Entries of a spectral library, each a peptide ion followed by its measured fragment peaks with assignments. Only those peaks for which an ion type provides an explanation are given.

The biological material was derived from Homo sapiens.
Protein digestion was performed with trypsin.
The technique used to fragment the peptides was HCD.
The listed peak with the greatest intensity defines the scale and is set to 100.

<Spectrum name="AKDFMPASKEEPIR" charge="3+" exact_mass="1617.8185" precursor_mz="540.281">
<Mz>200.139 643.342 514.296 710.349 1026.548 385.256 175.119 513.788 315.167 593.279 858.475 652.838 579.306</Mz>
<intensity>100.0 72.2 64.6 61.6 59.7 56.0 36.0 17.9 16.6 15.6 12.2 11.3 10.4</intensity>
<annotation>"b2" "y5" "y4" "y12(2+)" "y9" "y3" "y1" "y9(2+)" "b3" "b5" "y7" "y11(2+)" "y10(2+)"</annotation>
</Spectrum>
Conf.: high

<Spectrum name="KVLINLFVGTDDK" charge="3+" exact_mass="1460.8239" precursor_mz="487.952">
<Mz>120.081 535.238 634.307 681.468 131.082 262.141 551.358 568.384 159.077 781.375 828.537 517.227 664.443 377.168 129.103 478.216 341.220 147.113 217.083 616.296 653.476 454.342 389.132 341.256</Mz>
<intensity>100.0 79.5 64.7 48.7 41.5 28.9 27.6 25.8 21.1 17.5 14.1 13.8 12.5 11.4 11.1 9.3 8.9 8.7 8.4 8.3 7.4 6.4 5.6 5.6</intensity>
<annotation>"immonium F" "y5" "y6" "b6" "internal-GT-CO" "y2" "b5-NH3" "b5" "internal-GT" "y7" "b7" "y5-H2O" "b6-NH3" "y3" "y1-H2O" "y4" "internal-LIN" "y1" "internal-TD" "y6-H2O" "a6" "b4" "internal-GTDD" "b3"</annotation>
</Spectrum>
Conf.: high

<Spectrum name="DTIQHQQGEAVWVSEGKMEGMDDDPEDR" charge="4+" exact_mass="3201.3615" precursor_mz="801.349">
<Mz>516.242 159.092 175.119 186.124 1108.504 258.161 1049.383 290.146 1207.571 631.268 1037.468 1309.469 746.293 1178.422 723.342 861.320 851.402 286.155 217.082 110.072 855.833 189.087 595.284 258.108 312.155</Mz>
<intensity>100.0 50.8 27.3 20.0 17.8 17.0 16.6 15.4 12.4 12.0 11.3 10.8 9.8 9.6 9.1 9.1 9.0 8.4 8.3 7.9 7.7 7.6 6.0 5.9 5.9</intensity>
<annotation>"y4" "immonium W" "y1" "internal-GK" "b10" "internal-VW-CO" "y9" "y2" "b11" "y5" "b9" "y11" "y6" "y10" "b6" "y7" "b7" "internal-VW" "b2" "immonium H" "y15(2+)" "a2" "b5" "internal-GEA" "b3-H2O"</annotation>
</Spectrum>
Conf.: high

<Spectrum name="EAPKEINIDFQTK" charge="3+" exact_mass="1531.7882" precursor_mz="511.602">
<Mz>638.312 523.286 248.160 173.092 226.154 537.262 650.348 129.102 751.395 666.858 764.391 582.323 120.081 183.076 865.433 359.190 468.284 376.219 358.207 355.196 276.133 201.086 1107.566 147.112 230.149</Mz>
<intensity>100.0 65.5 34.2 30.2 29.2 29.1 27.1 25.7 23.9 22.8 21.0 17.9 17.2 15.4 15.3 13.3 13.2 11.6 10.9 10.3 9.3 8.8 8.5 8.1 7.6</intensity>
<annotation>"y5" "y4" "y2" "a2" "internal-PK" "b5-H2O" "b6-H2O" "y1-H2O" "y6" "y11(2+)" "b7-H2O" "internal-PKEIN" "immonium F" "b2-H2O" "y7" "y3-NH3" "internal-PKEI" "y3" "y3-H2O" "internal-PKE" "internal-FQ" "b2" "y9" "y1" "y2-H2O"</annotation>
</Spectrum>
Conf.: high